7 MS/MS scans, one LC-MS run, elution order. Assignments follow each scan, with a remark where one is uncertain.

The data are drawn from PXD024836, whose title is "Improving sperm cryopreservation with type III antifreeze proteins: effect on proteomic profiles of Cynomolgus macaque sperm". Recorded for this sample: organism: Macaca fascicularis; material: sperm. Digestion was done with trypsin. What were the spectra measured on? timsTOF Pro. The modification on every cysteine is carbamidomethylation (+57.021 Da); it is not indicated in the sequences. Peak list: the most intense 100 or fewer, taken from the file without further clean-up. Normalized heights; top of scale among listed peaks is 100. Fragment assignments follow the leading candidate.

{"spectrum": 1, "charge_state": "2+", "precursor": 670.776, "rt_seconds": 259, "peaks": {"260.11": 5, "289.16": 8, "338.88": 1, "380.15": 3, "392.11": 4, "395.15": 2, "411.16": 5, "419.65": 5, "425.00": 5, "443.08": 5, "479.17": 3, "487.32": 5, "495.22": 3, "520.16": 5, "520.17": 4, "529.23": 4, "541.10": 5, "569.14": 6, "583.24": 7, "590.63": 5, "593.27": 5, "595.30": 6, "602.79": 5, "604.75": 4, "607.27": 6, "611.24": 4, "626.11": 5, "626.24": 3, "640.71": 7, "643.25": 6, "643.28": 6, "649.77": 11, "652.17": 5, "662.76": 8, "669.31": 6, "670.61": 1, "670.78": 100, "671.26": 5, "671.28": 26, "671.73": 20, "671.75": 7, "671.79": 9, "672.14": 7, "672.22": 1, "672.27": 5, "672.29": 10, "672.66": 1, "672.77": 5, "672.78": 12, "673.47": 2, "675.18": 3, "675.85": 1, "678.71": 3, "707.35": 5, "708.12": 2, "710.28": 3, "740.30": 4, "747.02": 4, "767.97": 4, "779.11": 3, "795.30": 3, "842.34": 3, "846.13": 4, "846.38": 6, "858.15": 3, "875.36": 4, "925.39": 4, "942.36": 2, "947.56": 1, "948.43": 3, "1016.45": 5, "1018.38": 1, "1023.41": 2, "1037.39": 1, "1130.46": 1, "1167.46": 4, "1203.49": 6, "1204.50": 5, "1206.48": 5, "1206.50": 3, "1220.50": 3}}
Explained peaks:
y(2) 289.16
b(4) 411.16
y(4)-NH3 529.23
y(5)-NH3 626.24
y(5) 643.28
precursor 2+ 670.78
precursor 2+ M+1 671.28
precursor 2+ M+2 671.79
b(7) 795.30
y(10) 1203.49
Best match: HGESTWN(-nh3)QENR
Confidence: less likely
Lower-ranked matches: HGESTWNQ(-nh3)ENR, less likely
Same sequence; the site is what is uncertain.

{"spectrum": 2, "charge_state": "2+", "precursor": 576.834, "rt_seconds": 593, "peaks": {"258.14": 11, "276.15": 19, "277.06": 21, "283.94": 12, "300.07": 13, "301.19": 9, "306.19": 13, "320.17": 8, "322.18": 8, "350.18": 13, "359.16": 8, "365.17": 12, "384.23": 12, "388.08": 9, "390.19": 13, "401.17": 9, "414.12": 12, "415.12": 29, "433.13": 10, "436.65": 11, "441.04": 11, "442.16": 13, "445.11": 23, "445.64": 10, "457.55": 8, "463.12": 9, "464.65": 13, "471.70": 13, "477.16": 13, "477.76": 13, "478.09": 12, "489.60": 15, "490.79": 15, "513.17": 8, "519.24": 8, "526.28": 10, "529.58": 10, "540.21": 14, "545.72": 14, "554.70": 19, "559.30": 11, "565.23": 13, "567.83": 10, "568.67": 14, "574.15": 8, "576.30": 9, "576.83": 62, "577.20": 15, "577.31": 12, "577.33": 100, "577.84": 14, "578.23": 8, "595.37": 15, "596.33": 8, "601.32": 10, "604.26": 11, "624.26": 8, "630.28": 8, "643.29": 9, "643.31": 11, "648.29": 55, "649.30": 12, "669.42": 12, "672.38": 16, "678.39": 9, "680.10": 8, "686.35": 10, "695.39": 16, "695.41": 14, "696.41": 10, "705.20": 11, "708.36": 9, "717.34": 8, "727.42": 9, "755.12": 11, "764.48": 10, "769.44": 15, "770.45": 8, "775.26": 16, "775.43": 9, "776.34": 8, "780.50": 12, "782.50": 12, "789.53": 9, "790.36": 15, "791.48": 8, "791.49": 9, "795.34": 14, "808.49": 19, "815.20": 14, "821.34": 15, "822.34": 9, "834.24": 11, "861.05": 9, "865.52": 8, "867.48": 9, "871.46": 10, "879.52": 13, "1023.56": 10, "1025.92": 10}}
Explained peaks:
y(2)-H2O 258.14
y(2) 276.15
b(3) 384.23
y(5) 559.30
precursor-H2O 2+ 567.83
precursor 2+ 576.83
y(6) 672.38
b(6)-NH3 678.39
b(6) 695.41
y(7) 769.44
a(7) 780.50
b(7)-NH3 791.48
b(7) 808.49
Best match: LNRPLTLS(-h2o)EK
Confidence: less likely
Lower-ranked matches: LNRPLTLSE(-h2o)K, less likely
Same sequence; the site is what is uncertain.

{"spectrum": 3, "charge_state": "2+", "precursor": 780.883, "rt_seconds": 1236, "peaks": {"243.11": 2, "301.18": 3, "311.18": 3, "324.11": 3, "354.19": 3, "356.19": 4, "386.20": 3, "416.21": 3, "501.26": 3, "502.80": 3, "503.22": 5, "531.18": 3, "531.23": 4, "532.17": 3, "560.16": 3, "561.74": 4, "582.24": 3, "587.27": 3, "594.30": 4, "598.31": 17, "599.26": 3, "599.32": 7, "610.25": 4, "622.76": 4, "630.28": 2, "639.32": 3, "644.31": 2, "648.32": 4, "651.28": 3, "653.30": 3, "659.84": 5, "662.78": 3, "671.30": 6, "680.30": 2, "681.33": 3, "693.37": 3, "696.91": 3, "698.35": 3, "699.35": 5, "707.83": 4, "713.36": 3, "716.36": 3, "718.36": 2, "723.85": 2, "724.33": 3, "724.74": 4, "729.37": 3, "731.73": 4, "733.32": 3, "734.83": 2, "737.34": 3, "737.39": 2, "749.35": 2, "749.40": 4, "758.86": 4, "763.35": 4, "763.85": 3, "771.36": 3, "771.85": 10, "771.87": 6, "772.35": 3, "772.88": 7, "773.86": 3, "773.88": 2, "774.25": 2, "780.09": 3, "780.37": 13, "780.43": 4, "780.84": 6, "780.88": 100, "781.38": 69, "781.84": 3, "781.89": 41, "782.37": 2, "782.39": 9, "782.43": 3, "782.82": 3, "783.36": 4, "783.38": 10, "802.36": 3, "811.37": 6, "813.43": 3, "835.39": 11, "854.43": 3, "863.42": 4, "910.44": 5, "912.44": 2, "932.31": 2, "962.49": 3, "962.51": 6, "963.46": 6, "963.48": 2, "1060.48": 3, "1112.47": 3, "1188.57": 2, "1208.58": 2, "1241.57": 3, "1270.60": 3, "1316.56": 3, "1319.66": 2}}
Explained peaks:
b(2) 243.11
b(3) 356.19
y(3)-H2O 386.20
y(4) 501.26
b(5)-NH3 582.24
y(10)-H2O 2+ 594.30
y(5) 598.31
b(5) 599.26
y(11) 2+ 659.84
b(6)-NH3 681.33
b(6) 698.35
b(12) 2+ 707.83
y(12) 2+ 723.85
precursor-H2O 2+ 771.87
b(7) 835.39
y(7) 863.42
y(8) 962.51
b(8) 963.46
y(9)-NH3 1060.48
y(10)-NH3 1188.57
Best match: NQLQDVHQPPQEK
Confidence: almost certain
Lower-ranked matches: none close

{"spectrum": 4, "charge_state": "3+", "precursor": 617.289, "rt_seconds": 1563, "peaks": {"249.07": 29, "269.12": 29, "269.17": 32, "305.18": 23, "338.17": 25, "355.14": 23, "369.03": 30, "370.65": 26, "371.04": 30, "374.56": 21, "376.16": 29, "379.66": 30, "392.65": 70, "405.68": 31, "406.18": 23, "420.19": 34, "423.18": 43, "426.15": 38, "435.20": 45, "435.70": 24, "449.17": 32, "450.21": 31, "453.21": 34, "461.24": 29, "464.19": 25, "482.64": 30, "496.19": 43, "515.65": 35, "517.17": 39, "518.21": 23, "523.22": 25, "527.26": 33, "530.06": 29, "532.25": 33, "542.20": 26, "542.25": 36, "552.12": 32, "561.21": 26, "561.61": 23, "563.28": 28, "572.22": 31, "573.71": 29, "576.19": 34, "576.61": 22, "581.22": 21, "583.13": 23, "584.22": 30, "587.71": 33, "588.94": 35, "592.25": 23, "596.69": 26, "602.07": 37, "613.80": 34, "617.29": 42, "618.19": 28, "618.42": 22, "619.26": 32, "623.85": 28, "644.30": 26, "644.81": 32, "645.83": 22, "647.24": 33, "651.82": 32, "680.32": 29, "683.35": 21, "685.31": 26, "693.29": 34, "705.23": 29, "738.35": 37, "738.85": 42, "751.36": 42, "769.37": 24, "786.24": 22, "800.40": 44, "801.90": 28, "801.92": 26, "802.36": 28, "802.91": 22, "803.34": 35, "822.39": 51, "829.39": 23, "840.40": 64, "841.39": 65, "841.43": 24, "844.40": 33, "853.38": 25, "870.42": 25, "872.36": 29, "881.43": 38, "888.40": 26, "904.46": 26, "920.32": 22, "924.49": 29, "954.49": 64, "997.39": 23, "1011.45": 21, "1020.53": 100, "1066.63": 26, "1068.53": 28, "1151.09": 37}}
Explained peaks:
y(3) 305.18
b(3) 376.16
b(7) 2+ 392.65
b(10)-H2O 2+ 532.25
b(5)-H2O 542.20
y(12) 2+ 645.83
b(6) 647.24
y(7)-H2O 751.36
y(7) 769.37
y(15) 2+ 801.90
y(8)-H2O 822.39
y(8) 840.40
Best match: SCKS(-h2o)DSHLLASFETGTK
Confidence: less likely
Lower-ranked matches: SCKSD(-h2o)SHLLASFETGTK, less likely
Same sequence; the site is what is uncertain.

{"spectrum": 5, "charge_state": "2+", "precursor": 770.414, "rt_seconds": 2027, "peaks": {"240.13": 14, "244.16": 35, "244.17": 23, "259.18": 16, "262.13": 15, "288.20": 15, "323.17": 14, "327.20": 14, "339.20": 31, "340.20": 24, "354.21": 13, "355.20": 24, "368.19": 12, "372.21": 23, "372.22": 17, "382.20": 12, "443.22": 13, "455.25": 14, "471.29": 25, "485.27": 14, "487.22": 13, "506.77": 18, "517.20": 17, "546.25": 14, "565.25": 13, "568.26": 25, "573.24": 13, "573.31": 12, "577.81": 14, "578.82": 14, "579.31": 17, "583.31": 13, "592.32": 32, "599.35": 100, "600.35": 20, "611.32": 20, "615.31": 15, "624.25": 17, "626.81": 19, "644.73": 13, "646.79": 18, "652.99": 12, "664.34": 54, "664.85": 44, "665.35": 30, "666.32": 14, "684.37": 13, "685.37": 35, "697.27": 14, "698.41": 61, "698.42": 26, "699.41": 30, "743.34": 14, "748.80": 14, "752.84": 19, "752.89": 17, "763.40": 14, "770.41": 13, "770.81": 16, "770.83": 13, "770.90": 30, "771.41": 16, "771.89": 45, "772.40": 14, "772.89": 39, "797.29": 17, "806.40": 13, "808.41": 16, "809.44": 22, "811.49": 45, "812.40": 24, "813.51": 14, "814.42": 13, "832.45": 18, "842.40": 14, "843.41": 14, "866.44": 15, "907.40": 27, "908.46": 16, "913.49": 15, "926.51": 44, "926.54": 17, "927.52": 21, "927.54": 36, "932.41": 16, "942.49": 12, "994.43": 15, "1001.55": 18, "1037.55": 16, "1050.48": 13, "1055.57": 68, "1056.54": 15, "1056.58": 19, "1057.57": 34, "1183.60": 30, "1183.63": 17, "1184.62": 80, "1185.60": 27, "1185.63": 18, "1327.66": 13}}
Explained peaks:
b(3)-H2O 240.13
y(2) 244.17
internal VQV 327.20
b(4)-H2O 339.20
y(3)-H2O 354.21
y(3)-NH3 355.20
y(3) 372.22
y(4) 471.29
b(5) 485.27
y(10)-H2O 2+ 583.31
y(10) 2+ 592.32
y(5) 599.35
y(5) M+1 600.35
y(12) 2+ 685.37
y(6) 698.42
y(7) 811.49
y(9)-H2O 1037.55
y(9) 1055.57
y(9) M+1 1056.58
y(10) 1183.63
Best match: AVSVQDELVQVQPK
Confidence: about even
Lower-ranked matches: AVSVQEDLVQVQPK, less likely
The evidence is split between these peptides.

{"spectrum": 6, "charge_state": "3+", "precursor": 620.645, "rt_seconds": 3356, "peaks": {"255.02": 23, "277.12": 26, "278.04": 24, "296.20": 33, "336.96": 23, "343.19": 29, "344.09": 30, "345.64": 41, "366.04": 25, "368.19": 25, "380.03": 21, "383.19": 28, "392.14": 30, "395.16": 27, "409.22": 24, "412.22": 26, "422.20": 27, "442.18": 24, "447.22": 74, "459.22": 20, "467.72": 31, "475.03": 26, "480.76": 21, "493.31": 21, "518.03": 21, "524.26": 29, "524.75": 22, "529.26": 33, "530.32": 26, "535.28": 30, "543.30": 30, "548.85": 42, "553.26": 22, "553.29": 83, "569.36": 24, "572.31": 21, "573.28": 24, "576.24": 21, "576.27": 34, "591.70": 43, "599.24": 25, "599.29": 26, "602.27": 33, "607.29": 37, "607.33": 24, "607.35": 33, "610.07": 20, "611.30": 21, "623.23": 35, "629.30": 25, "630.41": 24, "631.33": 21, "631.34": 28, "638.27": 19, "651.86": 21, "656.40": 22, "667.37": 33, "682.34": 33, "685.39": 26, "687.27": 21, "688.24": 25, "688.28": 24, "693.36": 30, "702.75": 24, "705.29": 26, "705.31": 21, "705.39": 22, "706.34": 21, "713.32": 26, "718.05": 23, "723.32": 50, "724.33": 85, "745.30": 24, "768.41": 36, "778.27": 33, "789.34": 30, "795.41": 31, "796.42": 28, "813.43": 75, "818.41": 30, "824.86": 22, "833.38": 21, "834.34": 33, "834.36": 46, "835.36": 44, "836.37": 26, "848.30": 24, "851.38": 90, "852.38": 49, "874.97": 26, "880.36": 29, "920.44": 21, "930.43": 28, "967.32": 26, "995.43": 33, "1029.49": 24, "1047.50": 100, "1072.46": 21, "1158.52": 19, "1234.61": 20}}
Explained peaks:
b(3)-H2O 296.20
internal FED 392.14
y(4) 447.22
y(9) 2+ 524.26
b(6)-H2O 553.29
y(5) 576.27
y(6)-H2O 705.31
y(6) 723.32
b(8)-H2O 795.41
b(8) 813.43
y(7)-H2O 833.38
y(7)-NH3 834.36
y(7)-NH3 M+1 835.36
y(7)-NH3 M+2 836.37
y(7) 851.38
y(7) M+1 852.38
y(9)-H2O 1029.49
y(9) 1047.50
y(10)-H2O 1158.52
Best match: LTVADALEPVQFEDGQK
Confidence: highly likely
Lower-ranked matches: none close

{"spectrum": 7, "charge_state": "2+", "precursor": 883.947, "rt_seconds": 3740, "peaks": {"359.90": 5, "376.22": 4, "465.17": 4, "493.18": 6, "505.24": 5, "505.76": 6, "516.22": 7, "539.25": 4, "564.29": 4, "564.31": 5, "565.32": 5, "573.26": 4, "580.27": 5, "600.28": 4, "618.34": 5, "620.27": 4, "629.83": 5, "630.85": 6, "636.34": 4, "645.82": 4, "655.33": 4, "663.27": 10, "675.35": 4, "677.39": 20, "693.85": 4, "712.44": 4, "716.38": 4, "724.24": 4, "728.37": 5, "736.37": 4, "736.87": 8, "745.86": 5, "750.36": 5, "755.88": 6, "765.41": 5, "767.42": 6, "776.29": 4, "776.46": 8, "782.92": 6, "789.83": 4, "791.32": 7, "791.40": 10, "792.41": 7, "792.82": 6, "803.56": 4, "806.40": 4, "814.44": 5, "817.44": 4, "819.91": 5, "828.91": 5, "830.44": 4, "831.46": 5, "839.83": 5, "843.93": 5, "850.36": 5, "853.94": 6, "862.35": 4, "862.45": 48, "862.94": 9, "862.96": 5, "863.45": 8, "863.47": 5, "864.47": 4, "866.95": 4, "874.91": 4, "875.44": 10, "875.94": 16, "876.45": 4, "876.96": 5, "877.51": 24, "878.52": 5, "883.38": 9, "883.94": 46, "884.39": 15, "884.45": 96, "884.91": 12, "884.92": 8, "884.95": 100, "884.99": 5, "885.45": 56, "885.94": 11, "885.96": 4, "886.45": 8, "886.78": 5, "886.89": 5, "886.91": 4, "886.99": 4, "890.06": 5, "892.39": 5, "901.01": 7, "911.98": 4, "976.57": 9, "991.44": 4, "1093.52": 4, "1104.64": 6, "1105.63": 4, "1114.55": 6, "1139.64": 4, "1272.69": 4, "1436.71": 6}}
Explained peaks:
y(4) 564.31
b(5) 663.27
y(5) 677.39
y(6) 776.46
b(6) 791.32
precursor-NH3 2+ 875.44
precursor-NH3 2+ M+1 875.94
y(7) 877.51
y(8) 976.57
b(8) 991.44
y(9) 1104.64
y(9) M+1 1105.63
Best match: M(ox)SQEK(carb)QVTVLELFR
Confidence: about even
Lower-ranked matches: none close